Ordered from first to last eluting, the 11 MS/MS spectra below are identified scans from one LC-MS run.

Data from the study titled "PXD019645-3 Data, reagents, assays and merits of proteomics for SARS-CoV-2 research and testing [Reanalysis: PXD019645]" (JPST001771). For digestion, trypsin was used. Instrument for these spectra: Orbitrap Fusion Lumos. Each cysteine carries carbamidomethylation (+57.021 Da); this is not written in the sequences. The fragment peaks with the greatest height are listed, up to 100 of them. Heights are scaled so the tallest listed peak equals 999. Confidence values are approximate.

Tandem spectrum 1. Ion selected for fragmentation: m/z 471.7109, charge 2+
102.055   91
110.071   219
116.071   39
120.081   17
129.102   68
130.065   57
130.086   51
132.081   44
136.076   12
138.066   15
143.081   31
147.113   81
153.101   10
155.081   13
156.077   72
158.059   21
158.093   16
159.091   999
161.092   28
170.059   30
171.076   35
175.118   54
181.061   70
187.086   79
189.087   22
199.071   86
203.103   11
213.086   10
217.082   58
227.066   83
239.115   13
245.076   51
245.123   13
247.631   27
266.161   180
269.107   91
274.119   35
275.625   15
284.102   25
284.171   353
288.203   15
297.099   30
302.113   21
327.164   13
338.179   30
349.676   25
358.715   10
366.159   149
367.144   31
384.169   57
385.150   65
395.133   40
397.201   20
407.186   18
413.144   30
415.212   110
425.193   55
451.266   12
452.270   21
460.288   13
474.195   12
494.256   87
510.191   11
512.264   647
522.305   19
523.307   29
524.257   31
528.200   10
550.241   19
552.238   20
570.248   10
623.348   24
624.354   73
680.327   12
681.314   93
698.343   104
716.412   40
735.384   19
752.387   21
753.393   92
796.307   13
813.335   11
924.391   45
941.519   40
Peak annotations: 102.055 [a1+]; 110.071 [H immonium]; 129.102 [y1-H2O+]; 130.086 [y1-NH3+]; 147.113 [y1+]; 159.091 [W immonium]; 217.082 [a2+]; 227.066 [b2-H2O+]; 245.076 [b2+]; 266.161 [y2-H2O+]; 269.107 [int. MH]; 274.119 [int. DW-CO]; 284.171 [y2+]; 302.113 [int. DW]; 349.676 [y5++]; 366.159 [int. PMH]; 397.201 [y3-H2O+]; 407.186 [y6++]; 413.144 [b3-H2O+]; 415.212 [y3+]; 494.256 [y4-H2O+]; 512.264 [y4+]; 552.238 [int. WPMH]; 681.314 [y5-NH3+]; 698.343 [y5+]; 796.307 [b6+]
Shortlist: {"EDWPMHK": "firm"}
Explained intensity: 68%
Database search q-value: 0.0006
Order taken from the database: none

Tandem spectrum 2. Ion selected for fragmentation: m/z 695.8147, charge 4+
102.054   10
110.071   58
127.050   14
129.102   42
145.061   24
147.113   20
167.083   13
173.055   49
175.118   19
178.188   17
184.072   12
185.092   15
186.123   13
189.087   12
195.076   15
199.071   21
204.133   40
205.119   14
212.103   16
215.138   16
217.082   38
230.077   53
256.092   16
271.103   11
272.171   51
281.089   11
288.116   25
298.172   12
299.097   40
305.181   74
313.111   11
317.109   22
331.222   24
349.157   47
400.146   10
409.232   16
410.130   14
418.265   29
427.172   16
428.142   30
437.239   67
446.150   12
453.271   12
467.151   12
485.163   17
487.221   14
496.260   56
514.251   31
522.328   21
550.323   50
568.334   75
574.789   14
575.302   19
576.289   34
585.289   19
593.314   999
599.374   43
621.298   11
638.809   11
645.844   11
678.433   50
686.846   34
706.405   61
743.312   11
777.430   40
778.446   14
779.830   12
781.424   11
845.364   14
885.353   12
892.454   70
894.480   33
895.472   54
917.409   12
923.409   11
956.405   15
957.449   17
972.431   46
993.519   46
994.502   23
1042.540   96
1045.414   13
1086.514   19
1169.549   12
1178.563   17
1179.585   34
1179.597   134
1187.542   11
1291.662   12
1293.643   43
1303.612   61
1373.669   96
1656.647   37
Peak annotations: 102.054 [E immonium]; 110.071 [H immonium]; 145.061 [a2+]; 167.083 [int. PS-H2O]; 173.055 [b2+]; 175.118 [y1+]; 185.092 [int. PS]; 189.087 [int. SE-CO]; 199.071 [int. SE-H2O]; 205.119 [y3++]; 215.138 [int. LT]; 217.082 [int. SE]; 230.077 [b3+]; 272.171 [y2+]; 288.116 [int. TDA]; 299.097 [b4-H2O+]; 317.109 [b4+]; 409.232 [y3+]; 428.142 [b5-H2O+]; 446.150 [b5+]; 485.163 [b6-H2O+]; 496.260 [y4+]; 514.251 [int. PSLTD]; 575.302 [y5-H2O+]; 576.289 [y5-NH3+]; 585.289 [int. PSLTDA]; 593.314 [y5+]; 645.844 [y12++]; 706.405 [y6+]; 777.430 [y7+]; 885.353 [b19-H2O++]; 892.454 [y8+]; 993.519 [y9+]; 1656.647 [b18-H2O+]
Shortlist: {"DGGSEGSGGNNDGEKEPSLTDAIPSHPR": "firm"}
Explained intensity: 54%
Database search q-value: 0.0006
Order taken from the database: D1-G2, G6-E16, P17-L19

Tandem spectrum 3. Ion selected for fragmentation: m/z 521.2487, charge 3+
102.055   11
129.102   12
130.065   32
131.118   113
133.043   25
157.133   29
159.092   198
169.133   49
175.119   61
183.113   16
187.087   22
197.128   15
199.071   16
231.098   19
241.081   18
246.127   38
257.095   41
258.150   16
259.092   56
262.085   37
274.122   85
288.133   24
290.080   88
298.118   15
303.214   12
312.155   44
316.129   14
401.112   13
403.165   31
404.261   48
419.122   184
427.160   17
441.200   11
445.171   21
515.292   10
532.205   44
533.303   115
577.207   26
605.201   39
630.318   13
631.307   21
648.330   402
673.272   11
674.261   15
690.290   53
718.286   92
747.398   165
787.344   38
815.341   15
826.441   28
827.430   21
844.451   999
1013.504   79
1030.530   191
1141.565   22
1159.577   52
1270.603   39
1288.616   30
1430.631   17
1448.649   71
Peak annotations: 102.055 [E immonium]; 133.043 [C(cam) immonium]; 159.092 [W immonium]; 169.133 [int. PV-CO]; 175.119 [y1+]; 197.128 [int. PV]; 231.098 [int. ET]; 241.081 [int. EE-H2O]; 246.127 [a2+]; 258.150 [y4-H2O++]; 259.092 [int. EE]; 262.085 [int. CE-CO]; 274.122 [b2+]; 288.133 [int. EW-CO]; 290.080 [int. CE]; 298.118 [int. EW-H2O]; 303.214 [y2+]; 312.155 [int. PVD]; 316.129 [int. EW]; 401.112 [int. CEE-H2O]; 403.165 [b3+]; 404.261 [y3+]; 419.122 [int. CEE]; 427.160 [int. EEW-H2O]; 441.200 [int. PVDE]; 445.171 [int. EEW]; 515.292 [y4-H2O+]; 532.205 [b4+]; 533.303 [y4+]; 605.201 [int. CEEW]; 630.318 [y5-H2O+]; 631.307 [y5-NH3+]; 648.330 [y5+]; 690.290 [a5+]; 718.286 [b5+]; 747.398 [y6+]; 787.344 [a6+]; 815.341 [b6+]; 826.441 [y7-H2O+]; 827.430 [y7-NH3+]; 844.451 [y7+]; 1013.504 [y8-NH3+]; 1030.530 [y8+]; 1141.565 [y9-H2O+]; 1159.577 [y9+]; 1270.603 [y10-H2O+]; 1288.616 [y10+]; 1430.631 [y11-H2O+]; 1448.649 [y11+]
Shortlist: {"LCEEWPVDETKR": "firm"}
Explained intensity: 92%
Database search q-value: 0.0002
Order taken from the database: none

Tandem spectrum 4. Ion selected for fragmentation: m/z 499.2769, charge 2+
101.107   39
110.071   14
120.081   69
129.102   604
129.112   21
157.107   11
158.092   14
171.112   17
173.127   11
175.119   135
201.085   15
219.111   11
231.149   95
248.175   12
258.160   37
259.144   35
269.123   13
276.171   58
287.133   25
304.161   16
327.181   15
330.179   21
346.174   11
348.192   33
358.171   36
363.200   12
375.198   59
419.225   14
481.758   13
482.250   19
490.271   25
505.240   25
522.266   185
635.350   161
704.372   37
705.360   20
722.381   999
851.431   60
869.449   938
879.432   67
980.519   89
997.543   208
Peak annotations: 101.107 [a1+]; 120.081 [F immonium]; 129.112 [R immonium]; 157.107 [y1-H2O+]; 158.092 [y1-NH3+]; 175.119 [y1+]; 201.085 [int. AE]; 219.111 [int. FA]; 248.175 [a2+]; 258.160 [b2-H2O+]; 259.144 [b2-NH3+]; 276.171 [b2+]; 287.133 [y2-NH3+]; 304.161 [y2+]; 330.179 [int. FSL-H2O]; 346.174 [b3-NH3+]; 348.192 [int. FSL]; 358.171 [y3-NH3+]; 363.200 [b3+]; 375.198 [y3+]; 419.225 [int. SLFA]; 490.271 [p-H2O++]; 505.240 [y4-NH3+]; 522.266 [y4+]; 635.350 [y5+]; 704.372 [y6-H2O+]; 705.360 [y6-NH3+]; 722.381 [y6+]; 851.431 [y7-H2O+]; 869.449 [y7+]; 997.543 [p+]
Shortlist: {"KFSLFAER": "firm"}
Explained intensity: 78%
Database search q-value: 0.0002
Order taken from the database: none

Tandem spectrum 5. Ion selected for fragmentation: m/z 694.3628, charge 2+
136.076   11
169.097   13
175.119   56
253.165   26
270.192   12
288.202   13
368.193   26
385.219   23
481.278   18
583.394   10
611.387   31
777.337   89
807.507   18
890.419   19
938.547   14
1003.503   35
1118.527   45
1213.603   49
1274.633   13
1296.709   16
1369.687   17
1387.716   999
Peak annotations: 175.119 [y1+]; 253.165 [b2-NH3+]; 270.192 [b2+]; 368.193 [b3-NH3+]; 385.219 [b3+]; 481.278 [b4-NH3+]; 583.394 [a5+]; 611.387 [b5+]; 777.337 [y6+]; 807.507 [b7+]; 890.419 [y7+]; 938.547 [b8+]; 1003.503 [y8+]; 1118.527 [y9+]; 1213.603 [b10+]; 1274.633 [y10+]; 1387.716 [p+]
Shortlist: {"IRDLLPVMCDR": "firm"}
Explained intensity: 95%
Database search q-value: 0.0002
Order taken from the database: P6-V7, C9-D10

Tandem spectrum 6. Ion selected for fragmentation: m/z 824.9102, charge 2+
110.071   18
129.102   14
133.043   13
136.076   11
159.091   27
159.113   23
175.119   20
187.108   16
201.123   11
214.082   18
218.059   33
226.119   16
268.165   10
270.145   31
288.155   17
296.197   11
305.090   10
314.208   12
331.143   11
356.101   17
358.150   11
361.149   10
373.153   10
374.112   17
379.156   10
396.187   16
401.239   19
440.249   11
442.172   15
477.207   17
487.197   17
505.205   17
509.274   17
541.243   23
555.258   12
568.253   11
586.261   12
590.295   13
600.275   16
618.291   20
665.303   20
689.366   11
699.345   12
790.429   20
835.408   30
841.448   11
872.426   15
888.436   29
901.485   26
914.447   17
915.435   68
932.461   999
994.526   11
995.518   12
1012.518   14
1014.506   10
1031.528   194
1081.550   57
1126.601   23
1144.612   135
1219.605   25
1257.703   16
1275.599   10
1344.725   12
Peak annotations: 133.043 [C(cam) immonium]; 175.119 [y1+]; 201.123 [int. SL]; 218.059 [b2+]; 268.165 [int. PGL]; 270.145 [int. SSL-H2O]; 288.155 [int. SSL]; 296.197 [int. SLL-H2O]; 305.090 [b3+]; 314.208 [int. SLL]; 374.112 [b4-H2O+]; 401.239 [int. SSLL]; 487.197 [b5-H2O+]; 505.205 [b5+]; 590.295 [a6+]; 600.275 [b6-H2O+]; 618.291 [b6+]; 665.303 [y5+]; 699.345 [b7-H2O+]; 835.408 [y7+]; 914.447 [y8-H2O+]; 915.435 [y8-NH3+]; 932.461 [y8+]; 1014.506 [y9-NH3+]; 1031.528 [y9+]; 1126.601 [y10-H2O+]; 1144.612 [y10+]; 1257.703 [y11+]; 1344.725 [y12+]
Shortlist: {"GCSSLLVPGLTCTQR": "firm"}
Explained intensity: 76%
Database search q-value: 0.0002
Order taken from the database: G1-C2, G9-L10, T11-Q14

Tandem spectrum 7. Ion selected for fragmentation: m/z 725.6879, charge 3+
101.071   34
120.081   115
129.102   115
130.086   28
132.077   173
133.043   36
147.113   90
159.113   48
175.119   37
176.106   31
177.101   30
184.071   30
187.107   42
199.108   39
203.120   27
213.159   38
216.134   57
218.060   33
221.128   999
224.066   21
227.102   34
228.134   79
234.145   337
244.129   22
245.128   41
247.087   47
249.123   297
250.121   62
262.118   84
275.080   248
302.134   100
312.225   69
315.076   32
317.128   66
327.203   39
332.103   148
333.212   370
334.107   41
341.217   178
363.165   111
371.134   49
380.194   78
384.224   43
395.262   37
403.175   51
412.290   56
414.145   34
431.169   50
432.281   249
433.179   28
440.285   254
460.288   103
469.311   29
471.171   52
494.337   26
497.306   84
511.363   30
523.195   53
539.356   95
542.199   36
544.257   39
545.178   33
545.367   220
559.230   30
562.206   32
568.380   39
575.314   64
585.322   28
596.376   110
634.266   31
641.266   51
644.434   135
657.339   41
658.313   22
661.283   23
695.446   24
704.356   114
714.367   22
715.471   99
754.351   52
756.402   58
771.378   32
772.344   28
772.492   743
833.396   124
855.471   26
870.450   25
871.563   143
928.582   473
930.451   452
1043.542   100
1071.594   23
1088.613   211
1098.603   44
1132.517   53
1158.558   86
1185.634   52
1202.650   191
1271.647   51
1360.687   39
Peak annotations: 159.113 [a2+]; 175.119 [y1+]; 187.107 [b2+]; 302.134 [b3+]; 433.179 [b4+]; 460.288 [y4+]; 575.314 [y5+]; 661.283 [b6+]; 704.356 [y6+]; 833.396 [y7+]; 930.451 [y8+]; 1043.542 [y9+]; 1132.517 [b10+]; 1158.558 [y10+]; 1271.647 [y11+]
Shortlist: {"VSDMVEDKLDLPEEDITAR": "good"}
Explained intensity: 14%
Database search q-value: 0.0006
Order taken from the database: V1-S2, V5-E6, D7-K8, I16-A18

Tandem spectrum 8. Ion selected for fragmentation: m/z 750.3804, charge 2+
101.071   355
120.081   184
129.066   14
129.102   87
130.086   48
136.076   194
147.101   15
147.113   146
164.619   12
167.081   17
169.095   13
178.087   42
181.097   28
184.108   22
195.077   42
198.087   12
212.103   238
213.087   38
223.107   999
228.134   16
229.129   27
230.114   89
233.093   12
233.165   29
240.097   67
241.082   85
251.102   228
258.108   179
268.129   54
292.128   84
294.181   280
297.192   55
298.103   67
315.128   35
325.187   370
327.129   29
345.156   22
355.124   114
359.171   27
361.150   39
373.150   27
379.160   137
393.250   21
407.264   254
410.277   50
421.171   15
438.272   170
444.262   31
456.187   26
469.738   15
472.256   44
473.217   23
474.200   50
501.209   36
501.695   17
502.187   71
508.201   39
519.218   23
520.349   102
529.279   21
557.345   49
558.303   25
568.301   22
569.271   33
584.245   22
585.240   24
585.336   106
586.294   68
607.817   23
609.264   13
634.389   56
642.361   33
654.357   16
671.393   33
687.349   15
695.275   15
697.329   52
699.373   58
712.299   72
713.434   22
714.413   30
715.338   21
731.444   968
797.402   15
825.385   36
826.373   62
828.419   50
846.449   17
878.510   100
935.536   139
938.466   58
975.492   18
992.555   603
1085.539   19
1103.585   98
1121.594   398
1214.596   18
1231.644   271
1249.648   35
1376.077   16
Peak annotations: 101.071 [Q immonium]; 120.081 [F immonium]; 129.102 [y1-H2O+]; 130.086 [y1-NH3+]; 136.076 [Y immonium]; 147.113 [y1+]; 184.108 [int. PN-CO]; 212.103 [int. PN]; 223.107 [a2+]; 228.134 [int. NI]; 230.114 [int. QE-CO]; 233.093 [b2-H2O+]; 240.097 [int. QE-H2O]; 251.102 [b2+]; 258.108 [int. QE]; 292.128 [int. YQ]; 294.181 [y2+]; 315.128 [int. QEG]; 325.187 [int. PNI]; 359.171 [int. FPN]; 361.150 [b3-H2O+]; 379.160 [b3+]; 407.264 [y3+]; 421.171 [int. YQE]; 438.272 [int. PNIL]; 472.256 [int. FPNI]; 508.201 [b4+]; 520.349 [y4+]; 585.336 [int. PNILF]; 634.389 [y5+]; 714.413 [y6-NH3+]; 731.444 [y6+]; 878.510 [y7+]; 935.536 [y8+]; 992.555 [y9+]; 1103.585 [y10-H2O+]; 1121.594 [y10+]; 1231.644 [y11-H2O+]; 1249.648 [y11+]
Shortlist: {"SYQEGGFPNILFK": "firm"}
Explained intensity: 78%
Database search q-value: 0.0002
Order taken from the database: S1-Y2

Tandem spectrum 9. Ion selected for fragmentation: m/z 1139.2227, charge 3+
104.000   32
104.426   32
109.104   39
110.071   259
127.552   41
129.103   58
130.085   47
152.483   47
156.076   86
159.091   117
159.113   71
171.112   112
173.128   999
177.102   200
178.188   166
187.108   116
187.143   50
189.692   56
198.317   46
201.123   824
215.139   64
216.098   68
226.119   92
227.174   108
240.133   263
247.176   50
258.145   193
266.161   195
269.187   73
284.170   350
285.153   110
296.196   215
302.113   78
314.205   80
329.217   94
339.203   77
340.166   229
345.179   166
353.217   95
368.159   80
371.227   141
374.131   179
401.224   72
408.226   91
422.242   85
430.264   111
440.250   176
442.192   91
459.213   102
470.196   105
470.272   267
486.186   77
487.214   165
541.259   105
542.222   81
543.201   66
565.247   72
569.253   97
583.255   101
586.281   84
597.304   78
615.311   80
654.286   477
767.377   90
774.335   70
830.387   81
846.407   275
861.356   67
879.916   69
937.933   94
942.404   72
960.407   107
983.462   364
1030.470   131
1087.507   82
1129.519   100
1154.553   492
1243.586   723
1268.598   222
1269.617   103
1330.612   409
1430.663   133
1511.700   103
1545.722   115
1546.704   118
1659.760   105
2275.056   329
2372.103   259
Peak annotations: 110.071 [H immonium]; 129.103 [y1-H2O+]; 130.085 [y1-NH3+]; 159.091 [W immonium]; 159.113 [int. SV-CO]; 171.112 [int. LG]; 173.128 [a2+]; 187.108 [int. SV]; 187.143 [int. TL-CO]; 201.123 [b2+]; 215.139 [int. TL]; 216.098 [int. SQ]; 227.174 [int. LL]; 240.133 [int. LGS-H2O]; 258.145 [int. LGS]; 266.161 [y2-H2O+]; 284.170 [y2+]; 296.196 [b3-H2O+]; 302.113 [int. WD]; 314.205 [b3+]; 353.217 [b4-H2O+]; 371.227 [b4+]; 374.131 [int. SDNG]; 440.250 [b5-H2O+]; 470.272 [y4+]; 565.247 [y9-NH3++]; 830.387 [y14++]; 846.407 [y7+]; 879.916 [y15++]; 983.462 [y8+]; 1030.470 [y17++]; 1129.519 [y9-NH3+]; 1243.586 [y10+]; 1330.612 [y11+]; 1545.722 [y13+]; 1659.760 [y14+]
Shortlist: {"SLLGSVSDNGIVTLWDVNSQSPYHNFDSVHK": "good"}
Explained intensity: 55%
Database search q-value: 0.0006
Order taken from the database: S1-L2, S5-L14, W15-D16, S19-Q20, P22-Y23, N25-D27, S28-V29, H30-K31

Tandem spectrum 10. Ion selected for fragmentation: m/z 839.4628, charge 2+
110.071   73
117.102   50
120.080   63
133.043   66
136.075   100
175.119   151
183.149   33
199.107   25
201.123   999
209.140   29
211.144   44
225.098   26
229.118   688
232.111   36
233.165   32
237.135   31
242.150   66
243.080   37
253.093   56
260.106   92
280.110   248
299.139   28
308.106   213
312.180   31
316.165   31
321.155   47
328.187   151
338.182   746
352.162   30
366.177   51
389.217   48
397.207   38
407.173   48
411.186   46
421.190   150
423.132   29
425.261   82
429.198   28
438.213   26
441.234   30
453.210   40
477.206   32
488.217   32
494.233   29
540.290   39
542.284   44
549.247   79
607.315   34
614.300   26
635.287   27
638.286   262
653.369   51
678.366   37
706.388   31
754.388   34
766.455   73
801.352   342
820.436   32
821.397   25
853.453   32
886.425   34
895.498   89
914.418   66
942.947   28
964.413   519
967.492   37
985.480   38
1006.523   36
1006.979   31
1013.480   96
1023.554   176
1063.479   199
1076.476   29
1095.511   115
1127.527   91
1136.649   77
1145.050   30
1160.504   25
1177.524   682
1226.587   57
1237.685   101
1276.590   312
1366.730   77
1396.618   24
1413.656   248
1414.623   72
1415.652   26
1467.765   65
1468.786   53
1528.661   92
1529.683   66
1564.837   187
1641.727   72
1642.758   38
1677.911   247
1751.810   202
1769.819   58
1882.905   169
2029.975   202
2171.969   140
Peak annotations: 110.071 [H immonium]; 175.119 [y1+]; 183.149 [a2+]; 211.144 [b2+]; 312.180 [y2+]; 425.261 [y3+]; 441.234 [b4+]; 540.290 [y4+]; 542.284 [b5+]; 653.369 [y5+]; 766.455 [y6+]; 895.498 [y7+]; 1006.523 [y8-NH3+]; 1023.554 [y8+]; 1136.649 [y9+]; 1237.685 [y10+]; 1366.730 [b12+]; 1467.765 [y12+]; 1564.837 [y13+]; 1677.911 [p+]
Shortlist: {"LPTETLQELLDLHR": "good"}
Explained intensity: 16%
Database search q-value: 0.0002
Order taken from the database: T3-E4
Probable co-eluting peptide: DLVCFLQLDHVNVYYGQDYR/3 at m/z 839.73, with 229.118 [b2+]; 328.187 [b3+]; 338.182 [y2+]; 453.210 [y3+]; 488.217 [b4+]; 635.287 [b5+]; 638.286 [y5+]; 801.352 [y6+]; 964.413 [y7+]; 1063.479 [y8+]; 1177.524 [y9+]; 1276.590 [y10+]; 1413.656 [y11+]; 1769.819 [y14+]; 1882.905 [y15+]; 2029.975 [y16+]

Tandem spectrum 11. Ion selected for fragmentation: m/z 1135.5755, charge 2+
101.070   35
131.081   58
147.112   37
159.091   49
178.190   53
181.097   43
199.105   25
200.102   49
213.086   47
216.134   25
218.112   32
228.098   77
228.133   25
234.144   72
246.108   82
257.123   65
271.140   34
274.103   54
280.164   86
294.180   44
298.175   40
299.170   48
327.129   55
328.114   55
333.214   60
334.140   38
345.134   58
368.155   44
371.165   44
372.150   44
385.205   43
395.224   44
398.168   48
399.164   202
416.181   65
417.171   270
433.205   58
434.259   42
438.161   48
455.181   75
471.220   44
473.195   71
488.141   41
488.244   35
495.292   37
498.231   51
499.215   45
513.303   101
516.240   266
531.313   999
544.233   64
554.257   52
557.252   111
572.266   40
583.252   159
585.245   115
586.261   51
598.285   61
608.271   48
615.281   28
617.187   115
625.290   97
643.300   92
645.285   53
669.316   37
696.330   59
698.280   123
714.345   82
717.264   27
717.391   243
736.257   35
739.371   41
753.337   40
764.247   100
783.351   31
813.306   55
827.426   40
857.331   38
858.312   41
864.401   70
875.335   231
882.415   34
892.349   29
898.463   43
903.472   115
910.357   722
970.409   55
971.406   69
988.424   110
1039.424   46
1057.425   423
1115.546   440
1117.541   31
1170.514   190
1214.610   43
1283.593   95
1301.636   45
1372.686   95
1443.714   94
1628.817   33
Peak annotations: 101.070 [Q immonium]; 131.081 [a2+]; 147.112 [y1+]; 159.091 [W immonium]; 216.134 [y2-H2O+]; 234.144 [y2+]; 257.123 [int. GAQ]; 274.103 [int. SEG]; 280.164 [int. PTV-H2O]; 298.175 [int. PTV]; 299.170 [int. AQV]; 327.129 [b4-H2O+]; 333.214 [y3+]; 345.134 [b4+]; 385.205 [int. PTVS]; 398.168 [b5-H2O+]; 399.164 [int. PDW]; 416.181 [b5+]; 434.259 [y4+]; 498.231 [int. VPDW]; 513.303 [y5-H2O+]; 516.240 [a6+]; 531.313 [y5+]; 544.233 [b6+]; 585.245 [int. PDWW]; 625.290 [b7-H2O+]; 643.300 [b7+]; 696.330 [b8-H2O+]; 714.345 [b8+]; 717.391 [y6+]; 827.426 [b9+]; 898.463 [b10+]; 903.472 [y7+]; 1115.546 [y9+]; 1214.610 [y10+]; 1301.636 [y11+]; 1372.686 [y12+]; 1443.714 [y13+]
Shortlist: {"ASEGAQVALAASVPDWWPTVSK": "firm"}
Explained intensity: 46%
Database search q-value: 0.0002
Order taken from the database: A1-G4, P14-D15